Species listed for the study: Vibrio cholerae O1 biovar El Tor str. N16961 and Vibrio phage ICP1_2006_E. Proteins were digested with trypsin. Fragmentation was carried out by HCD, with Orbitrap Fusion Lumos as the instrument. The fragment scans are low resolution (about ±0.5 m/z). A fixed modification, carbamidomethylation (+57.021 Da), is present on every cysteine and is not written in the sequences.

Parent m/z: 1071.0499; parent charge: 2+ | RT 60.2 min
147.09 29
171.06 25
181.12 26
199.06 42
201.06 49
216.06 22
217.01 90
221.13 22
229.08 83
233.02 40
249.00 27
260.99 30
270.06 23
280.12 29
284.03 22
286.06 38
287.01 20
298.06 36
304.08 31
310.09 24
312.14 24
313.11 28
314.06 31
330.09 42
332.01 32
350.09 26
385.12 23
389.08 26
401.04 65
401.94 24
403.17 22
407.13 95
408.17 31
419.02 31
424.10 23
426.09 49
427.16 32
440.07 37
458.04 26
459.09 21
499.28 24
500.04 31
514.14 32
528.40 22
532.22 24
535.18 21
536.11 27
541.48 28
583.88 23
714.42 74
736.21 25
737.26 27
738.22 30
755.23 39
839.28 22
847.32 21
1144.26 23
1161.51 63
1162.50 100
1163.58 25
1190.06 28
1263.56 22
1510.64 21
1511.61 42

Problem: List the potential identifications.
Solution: IDTDSVTFTPTVQNSKPYK
Confidence: 0.99

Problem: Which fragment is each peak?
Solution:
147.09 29 y1
171.06 25 n/a
181.12 26 n/a
199.06 42 n/a
201.06 49 a2
216.06 22 n/a
217.01 90 n/a
221.13 22 n/a
229.08 83 b2
233.02 40 n/a
249.00 27 n/a
260.99 30 n/a
270.06 23 n/a
280.12 29 n/a
284.03 22 n/a
286.06 38 n/a
287.01 20 n/a
298.06 36 n/a
304.08 31 n/a
310.09 24 y2
312.14 24 b3-H2O
313.11 28 n/a
314.06 31 n/a
330.09 42 b3
332.01 32 n/a
350.09 26 n/a
385.12 23 n/a
389.08 26 y3-H2O
401.04 65 n/a
401.94 24 n/a
403.17 22 n/a
407.13 95 y3
408.17 31 y3+i
419.02 31 n/a
424.10 23 n/a
426.09 49 n/a
427.16 32 n/a
440.07 37 n/a
458.04 26 n/a
459.09 21 n/a
499.28 24 n/a
500.04 31 n/a
514.14 32 b5-H2O
528.40 22 n/a
532.22 24 b5
535.18 21 y4
536.11 27 n/a
541.48 28 n/a
583.88 23 n/a
714.42 74 n/a
736.21 25 y6
737.26 27 n/a
738.22 30 n/a
755.23 39 n/a
839.28 22 n/a
847.32 21 y7-NH3
1144.26 23 n/a
1161.51 63 y10
1162.50 100 n/a
1163.58 25 n/a
1190.06 28 n/a
1263.56 22 n/a
1510.64 21 y13
1511.61 42 n/a

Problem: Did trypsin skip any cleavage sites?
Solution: No, none.